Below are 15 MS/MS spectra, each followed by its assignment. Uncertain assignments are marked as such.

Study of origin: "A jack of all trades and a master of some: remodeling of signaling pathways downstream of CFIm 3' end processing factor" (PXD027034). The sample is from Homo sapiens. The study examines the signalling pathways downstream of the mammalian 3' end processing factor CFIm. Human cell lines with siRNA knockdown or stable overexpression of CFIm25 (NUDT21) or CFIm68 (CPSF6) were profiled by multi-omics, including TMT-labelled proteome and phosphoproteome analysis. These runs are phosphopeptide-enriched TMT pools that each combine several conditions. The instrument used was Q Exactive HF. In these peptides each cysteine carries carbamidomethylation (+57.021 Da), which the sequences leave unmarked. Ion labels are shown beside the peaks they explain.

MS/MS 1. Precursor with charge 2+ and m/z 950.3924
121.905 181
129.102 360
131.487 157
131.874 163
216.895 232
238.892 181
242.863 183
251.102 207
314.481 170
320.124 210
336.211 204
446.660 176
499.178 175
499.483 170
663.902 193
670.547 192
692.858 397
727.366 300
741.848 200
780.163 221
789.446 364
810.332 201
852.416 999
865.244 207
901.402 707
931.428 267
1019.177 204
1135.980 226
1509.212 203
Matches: no confident match

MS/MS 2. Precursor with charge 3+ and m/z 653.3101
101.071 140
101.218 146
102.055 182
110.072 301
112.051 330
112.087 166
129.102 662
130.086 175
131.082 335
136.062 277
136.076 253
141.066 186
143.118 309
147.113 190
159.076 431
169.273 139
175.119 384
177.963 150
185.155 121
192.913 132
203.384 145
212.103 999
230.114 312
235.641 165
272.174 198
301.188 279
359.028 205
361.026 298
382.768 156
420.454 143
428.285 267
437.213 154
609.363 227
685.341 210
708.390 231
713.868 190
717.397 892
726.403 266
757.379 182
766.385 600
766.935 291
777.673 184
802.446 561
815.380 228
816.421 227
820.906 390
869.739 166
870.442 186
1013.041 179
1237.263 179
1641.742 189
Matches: unidentified

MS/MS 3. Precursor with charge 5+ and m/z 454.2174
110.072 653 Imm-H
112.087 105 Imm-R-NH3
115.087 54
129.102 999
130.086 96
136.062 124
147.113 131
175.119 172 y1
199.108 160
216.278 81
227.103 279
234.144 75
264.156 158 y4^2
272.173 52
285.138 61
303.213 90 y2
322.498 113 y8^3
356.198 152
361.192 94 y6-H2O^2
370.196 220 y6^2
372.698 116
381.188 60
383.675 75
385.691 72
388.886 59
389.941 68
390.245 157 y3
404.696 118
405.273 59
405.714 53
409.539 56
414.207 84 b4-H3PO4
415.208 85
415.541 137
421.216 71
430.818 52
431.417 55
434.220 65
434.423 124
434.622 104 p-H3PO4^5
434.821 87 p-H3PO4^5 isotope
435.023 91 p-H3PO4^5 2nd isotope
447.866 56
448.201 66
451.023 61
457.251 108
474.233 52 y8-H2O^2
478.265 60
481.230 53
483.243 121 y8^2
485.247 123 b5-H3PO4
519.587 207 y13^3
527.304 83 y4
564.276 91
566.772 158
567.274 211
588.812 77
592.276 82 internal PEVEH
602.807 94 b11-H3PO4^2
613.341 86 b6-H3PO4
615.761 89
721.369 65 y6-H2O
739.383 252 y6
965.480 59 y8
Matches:
  RSS(+79.97)TAKPEVEHPEPDHSKR 35%
  RS(+79.97)STAKPEVEHPEPDHSKR 35%
  RSST(+79.97)AKPEVEHPEPDHSKR 30%
Localization is not certain.

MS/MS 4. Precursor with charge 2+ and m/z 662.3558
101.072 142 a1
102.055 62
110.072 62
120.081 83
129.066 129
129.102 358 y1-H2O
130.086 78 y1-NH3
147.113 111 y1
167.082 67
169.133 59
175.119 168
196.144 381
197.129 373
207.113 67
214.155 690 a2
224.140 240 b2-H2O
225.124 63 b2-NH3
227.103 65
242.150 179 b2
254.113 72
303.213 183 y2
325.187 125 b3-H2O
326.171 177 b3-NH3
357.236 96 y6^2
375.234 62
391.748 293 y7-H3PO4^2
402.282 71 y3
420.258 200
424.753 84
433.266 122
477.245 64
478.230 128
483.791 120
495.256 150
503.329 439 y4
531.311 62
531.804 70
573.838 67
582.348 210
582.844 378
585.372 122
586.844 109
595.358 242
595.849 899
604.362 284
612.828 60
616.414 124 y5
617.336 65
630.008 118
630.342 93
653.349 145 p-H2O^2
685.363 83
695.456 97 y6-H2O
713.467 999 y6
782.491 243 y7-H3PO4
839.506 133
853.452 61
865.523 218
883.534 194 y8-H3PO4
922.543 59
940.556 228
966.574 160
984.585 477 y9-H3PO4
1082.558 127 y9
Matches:
  QITTS(+79.97)PITVRK 99%
Mods: phosphorylation on S5 | Chemical formula: C54H99N16O20P | Monoisotopic mass: 1322.6959 Da | Intensity explained: 48%

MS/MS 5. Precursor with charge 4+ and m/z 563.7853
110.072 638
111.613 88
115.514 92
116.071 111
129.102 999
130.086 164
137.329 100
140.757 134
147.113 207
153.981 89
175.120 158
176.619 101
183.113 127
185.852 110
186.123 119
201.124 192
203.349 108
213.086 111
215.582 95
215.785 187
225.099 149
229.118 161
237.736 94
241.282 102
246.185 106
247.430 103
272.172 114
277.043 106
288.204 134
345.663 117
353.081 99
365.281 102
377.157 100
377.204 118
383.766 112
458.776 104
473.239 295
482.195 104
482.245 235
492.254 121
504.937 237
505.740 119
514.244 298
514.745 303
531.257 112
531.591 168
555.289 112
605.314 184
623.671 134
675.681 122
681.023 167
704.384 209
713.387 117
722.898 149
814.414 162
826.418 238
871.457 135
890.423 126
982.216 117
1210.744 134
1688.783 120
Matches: no peptide assigned

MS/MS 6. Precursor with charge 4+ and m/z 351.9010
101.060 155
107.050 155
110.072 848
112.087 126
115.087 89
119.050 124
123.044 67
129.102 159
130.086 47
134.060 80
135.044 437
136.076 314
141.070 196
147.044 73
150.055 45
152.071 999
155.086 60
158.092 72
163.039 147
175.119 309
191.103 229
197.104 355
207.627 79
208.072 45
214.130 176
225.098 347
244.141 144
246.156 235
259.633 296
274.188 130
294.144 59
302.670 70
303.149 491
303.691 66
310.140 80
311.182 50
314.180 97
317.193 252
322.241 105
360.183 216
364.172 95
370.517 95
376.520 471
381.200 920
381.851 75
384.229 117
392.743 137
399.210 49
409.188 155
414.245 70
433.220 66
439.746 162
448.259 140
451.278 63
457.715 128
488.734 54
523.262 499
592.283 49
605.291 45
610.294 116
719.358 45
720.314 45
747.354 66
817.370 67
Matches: unassigned

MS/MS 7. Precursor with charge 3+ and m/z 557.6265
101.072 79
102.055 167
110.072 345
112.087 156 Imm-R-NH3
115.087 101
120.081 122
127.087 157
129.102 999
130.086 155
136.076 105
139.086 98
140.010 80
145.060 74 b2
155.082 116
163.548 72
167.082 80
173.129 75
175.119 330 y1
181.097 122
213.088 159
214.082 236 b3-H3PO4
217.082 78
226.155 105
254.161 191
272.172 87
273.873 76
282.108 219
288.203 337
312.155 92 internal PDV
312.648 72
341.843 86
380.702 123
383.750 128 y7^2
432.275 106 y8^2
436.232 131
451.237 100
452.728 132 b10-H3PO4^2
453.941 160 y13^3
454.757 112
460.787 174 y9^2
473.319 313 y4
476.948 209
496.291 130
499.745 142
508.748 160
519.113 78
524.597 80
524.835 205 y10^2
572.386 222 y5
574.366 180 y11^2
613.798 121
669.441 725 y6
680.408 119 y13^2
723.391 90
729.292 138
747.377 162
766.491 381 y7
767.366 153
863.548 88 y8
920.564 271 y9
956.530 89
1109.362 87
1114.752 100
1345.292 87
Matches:
  SGS(+79.97)PDVKGPPPVKVAR 95%
Mods: phosphorylation on S3 | Chemical formula: C70H120N21O24P | Monoisotopic mass: 1669.8553 Da | Intensity explained: 38%

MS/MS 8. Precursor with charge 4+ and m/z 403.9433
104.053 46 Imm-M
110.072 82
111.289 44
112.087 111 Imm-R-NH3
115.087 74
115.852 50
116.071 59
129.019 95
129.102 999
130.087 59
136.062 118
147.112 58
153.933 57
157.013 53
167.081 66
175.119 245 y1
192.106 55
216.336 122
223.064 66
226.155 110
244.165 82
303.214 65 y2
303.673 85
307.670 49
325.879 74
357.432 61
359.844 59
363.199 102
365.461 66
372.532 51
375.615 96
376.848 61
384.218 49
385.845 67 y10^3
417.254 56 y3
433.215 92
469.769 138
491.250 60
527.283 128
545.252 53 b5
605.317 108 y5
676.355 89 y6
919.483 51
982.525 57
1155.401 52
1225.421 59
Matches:
  AKEESPS(+79.97)KAGMNKR 60%
  AKEES(+79.97)PSKAGMNKR 40%
Localization is not certain.

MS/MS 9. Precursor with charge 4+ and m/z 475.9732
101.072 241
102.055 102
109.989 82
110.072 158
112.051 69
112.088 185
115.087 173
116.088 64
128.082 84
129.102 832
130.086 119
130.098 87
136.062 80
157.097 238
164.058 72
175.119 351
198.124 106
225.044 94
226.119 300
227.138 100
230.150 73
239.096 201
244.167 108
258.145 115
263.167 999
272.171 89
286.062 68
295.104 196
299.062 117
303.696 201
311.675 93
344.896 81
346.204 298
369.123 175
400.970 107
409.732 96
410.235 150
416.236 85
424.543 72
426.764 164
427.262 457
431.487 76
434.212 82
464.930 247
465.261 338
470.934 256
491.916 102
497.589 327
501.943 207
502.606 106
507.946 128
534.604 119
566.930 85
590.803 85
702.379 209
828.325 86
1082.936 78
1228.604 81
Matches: no peptide assigned

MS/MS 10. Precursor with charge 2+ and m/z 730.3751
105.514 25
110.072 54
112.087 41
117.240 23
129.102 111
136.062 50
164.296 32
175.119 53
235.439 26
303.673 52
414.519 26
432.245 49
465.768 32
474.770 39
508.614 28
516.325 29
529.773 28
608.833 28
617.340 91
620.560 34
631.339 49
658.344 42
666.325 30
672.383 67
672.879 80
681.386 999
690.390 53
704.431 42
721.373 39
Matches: no peptide assigned

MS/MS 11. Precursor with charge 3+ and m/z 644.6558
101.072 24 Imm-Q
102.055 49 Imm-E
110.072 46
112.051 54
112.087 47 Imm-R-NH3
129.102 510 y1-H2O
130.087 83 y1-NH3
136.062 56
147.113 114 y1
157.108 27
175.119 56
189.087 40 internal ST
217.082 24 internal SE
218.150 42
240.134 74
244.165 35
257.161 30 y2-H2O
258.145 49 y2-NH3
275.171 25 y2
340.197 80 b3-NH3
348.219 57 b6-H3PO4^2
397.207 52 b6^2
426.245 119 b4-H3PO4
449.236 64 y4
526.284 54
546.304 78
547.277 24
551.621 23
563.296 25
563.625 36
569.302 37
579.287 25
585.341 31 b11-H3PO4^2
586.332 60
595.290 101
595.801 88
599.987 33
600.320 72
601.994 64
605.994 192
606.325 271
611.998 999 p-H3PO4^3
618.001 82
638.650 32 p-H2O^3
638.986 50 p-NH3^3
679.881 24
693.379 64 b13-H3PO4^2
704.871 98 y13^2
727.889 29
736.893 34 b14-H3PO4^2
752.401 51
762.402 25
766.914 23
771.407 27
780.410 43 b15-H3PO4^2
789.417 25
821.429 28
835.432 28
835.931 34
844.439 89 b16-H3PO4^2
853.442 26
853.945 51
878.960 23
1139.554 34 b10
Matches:
  RLSS(+79.97)LRASTSKSESSQK 65%
  RLS(+79.97)SLRASTSKSESSQK 25%
Localization is not certain.

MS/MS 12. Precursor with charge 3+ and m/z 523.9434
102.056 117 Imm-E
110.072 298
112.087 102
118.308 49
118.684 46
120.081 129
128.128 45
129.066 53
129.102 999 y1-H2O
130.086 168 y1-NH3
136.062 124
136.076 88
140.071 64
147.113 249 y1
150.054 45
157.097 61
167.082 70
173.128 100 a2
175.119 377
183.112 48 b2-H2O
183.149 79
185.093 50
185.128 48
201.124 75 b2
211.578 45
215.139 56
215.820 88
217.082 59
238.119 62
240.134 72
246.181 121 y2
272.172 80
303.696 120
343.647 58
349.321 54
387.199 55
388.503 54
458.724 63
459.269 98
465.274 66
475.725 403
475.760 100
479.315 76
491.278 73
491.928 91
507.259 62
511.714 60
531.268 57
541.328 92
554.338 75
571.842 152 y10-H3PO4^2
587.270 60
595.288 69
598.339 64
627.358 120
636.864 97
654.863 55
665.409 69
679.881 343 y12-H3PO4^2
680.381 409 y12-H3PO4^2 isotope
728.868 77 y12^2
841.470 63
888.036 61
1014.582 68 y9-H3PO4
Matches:
  LSEKVSEKET(+79.97)IVK 50%
  LSEKVS(+79.97)EKETIVK 45%
Localization is not certain.

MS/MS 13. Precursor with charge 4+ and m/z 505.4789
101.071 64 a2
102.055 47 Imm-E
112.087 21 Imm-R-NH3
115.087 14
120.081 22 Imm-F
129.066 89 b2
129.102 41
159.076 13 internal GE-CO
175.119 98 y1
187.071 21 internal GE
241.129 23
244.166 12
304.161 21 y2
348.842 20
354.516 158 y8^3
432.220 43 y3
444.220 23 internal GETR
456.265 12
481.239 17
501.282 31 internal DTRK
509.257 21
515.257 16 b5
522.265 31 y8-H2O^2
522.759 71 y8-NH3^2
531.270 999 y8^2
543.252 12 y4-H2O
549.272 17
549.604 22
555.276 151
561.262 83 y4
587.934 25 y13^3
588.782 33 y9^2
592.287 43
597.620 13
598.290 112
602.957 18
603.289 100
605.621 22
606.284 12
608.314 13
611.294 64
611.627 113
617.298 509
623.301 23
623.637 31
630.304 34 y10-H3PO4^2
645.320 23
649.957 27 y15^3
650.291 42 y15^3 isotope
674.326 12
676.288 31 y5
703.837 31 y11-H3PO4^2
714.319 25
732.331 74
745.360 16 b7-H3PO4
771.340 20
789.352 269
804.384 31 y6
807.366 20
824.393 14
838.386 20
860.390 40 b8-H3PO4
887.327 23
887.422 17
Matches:
  AGETRFT(+79.97)DTRKDEQER 95%
Mods: phosphorylation on T7 | Chemical formula: C78H128N27O34P | Monoisotopic mass: 2017.8855 Da | Intensity explained: 53%

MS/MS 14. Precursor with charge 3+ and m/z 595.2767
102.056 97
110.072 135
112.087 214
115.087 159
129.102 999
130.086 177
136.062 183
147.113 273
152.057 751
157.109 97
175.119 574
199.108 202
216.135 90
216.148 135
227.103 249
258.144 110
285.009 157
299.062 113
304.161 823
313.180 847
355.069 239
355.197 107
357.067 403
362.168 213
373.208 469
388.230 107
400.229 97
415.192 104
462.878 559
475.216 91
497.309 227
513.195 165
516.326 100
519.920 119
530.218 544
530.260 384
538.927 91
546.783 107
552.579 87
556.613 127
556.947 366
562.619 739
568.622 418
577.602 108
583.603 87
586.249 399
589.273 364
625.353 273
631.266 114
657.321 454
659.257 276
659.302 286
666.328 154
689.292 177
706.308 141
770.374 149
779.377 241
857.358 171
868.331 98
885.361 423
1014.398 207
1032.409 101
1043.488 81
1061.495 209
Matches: no peptide assigned

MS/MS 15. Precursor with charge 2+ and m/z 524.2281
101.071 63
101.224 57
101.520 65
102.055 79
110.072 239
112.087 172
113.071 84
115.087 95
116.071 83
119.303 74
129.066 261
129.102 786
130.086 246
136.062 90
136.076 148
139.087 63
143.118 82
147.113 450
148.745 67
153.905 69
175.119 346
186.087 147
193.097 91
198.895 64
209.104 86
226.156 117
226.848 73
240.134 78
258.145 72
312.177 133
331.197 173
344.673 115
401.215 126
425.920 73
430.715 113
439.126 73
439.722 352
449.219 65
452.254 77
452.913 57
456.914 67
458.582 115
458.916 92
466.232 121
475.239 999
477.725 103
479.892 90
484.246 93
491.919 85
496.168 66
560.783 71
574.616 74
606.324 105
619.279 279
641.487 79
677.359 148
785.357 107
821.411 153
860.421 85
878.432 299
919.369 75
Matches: unassigned